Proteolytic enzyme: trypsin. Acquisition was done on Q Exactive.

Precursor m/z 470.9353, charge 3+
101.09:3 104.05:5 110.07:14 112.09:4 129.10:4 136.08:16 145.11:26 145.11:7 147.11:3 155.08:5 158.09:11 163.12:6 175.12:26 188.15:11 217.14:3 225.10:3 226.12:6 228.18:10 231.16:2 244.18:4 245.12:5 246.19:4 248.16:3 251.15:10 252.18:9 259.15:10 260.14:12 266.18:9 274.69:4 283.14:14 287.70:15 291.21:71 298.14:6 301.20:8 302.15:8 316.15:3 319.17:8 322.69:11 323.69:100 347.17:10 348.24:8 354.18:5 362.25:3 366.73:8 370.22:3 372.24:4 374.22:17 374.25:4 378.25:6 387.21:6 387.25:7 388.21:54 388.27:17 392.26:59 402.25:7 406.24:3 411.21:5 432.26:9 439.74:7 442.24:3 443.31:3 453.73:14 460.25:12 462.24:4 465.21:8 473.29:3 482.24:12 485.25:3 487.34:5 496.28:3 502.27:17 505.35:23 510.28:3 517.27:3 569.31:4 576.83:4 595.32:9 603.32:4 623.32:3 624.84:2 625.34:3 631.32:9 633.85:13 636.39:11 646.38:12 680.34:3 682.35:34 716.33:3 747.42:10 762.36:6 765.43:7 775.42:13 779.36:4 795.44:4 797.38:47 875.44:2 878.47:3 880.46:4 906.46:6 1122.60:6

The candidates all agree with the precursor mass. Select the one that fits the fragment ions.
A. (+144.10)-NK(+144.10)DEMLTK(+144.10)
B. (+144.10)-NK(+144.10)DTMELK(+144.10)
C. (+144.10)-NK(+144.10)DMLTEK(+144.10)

Option A, (+144.10)-NK(+144.10)DEMLTK(+144.10). For the b and y ions, the match counts are 16 for A, 12 for B and 9 for C.

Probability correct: 0.99
Marked peaks:
323.69,b3^2
291.21,y1
392.26,y2
388.21,b4^2
145.11,whole tag
505.35,y3
374.22,y5-18^2
453.73,b5^2
775.42,b4
646.38,b3
636.39,y4
259.15,b1
747.42,y5-18
266.18,b2^2
765.43,y5
906.46,b5
487.34,y3-18
104.05,M immonium
880.46,y6
374.25,y2-18
576.83,y7^2
510.28,b6^2
878.47,a5
517.27,K(+144.10)DE internal
231.16,a1